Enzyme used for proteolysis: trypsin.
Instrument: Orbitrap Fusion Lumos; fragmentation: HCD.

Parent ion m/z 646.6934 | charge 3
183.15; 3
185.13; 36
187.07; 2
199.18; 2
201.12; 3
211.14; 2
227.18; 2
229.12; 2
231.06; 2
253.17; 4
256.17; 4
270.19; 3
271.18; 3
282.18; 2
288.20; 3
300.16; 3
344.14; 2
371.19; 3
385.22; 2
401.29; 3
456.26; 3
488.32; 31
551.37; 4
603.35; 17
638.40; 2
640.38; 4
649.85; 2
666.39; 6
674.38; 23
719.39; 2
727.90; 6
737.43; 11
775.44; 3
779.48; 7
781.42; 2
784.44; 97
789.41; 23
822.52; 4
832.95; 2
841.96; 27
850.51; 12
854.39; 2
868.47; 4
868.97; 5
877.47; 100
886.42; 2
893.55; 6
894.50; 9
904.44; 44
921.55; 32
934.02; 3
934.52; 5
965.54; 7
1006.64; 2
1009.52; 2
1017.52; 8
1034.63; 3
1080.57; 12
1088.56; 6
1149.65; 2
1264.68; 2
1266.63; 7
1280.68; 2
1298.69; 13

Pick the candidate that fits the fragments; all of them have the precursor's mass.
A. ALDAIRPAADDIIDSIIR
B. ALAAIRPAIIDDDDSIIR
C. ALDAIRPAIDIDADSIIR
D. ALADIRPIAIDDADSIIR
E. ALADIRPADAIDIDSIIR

D; ALADIRPIAIDDADSIIR. b and y ions matched to peaks: 15 for A, 9 for B, 21 for C, 26 for D and 16 for E.

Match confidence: high
Annotated peaks:
183.15	int PI-28
185.13	b(2)
187.07	int AD
199.18	int II-28
201.12	int SI
211.14	int PI
227.18	int II
229.12	int DI
231.06	int DD
256.17	b(3)
270.19	y(2)-18
271.18	y(2)-17
282.18	int PIA
288.20	y(2)
300.16	int LAD
344.14	int IDD
371.19	b(4)
385.22	int DIR
401.29	y(3)
456.26	int ADIR
488.32	y(4)
603.35	y(5)
640.38	b(6)
649.85	y(12)(2+)
674.38	y(6)
719.39	y(13)-17(2+)
727.90	y(13)(2+)
737.43	b(7)
775.44	y(14)-18(2+)
784.44	y(14)(2+)
789.41	y(7)
822.52	a(8)
832.95	y(15)-18(2+)
841.96	y(15)(2+)
850.51	b(8)
868.47	y(16)-18(2+)
868.97	y(16)-17(2+)
877.47	y(16)(2+)
886.42	y(8)-18
893.55	a(9)
904.44	y(8)
921.55	b(9)
934.02	y(17)(2+)
934.52	y(17)(2+)+i
1006.64	a(10)
1017.52	y(9)
1034.63	b(10)
1088.56	y(10)
1149.65	b(11)
1264.68	b(12)
1280.68	y(12)-18
1298.69	y(12)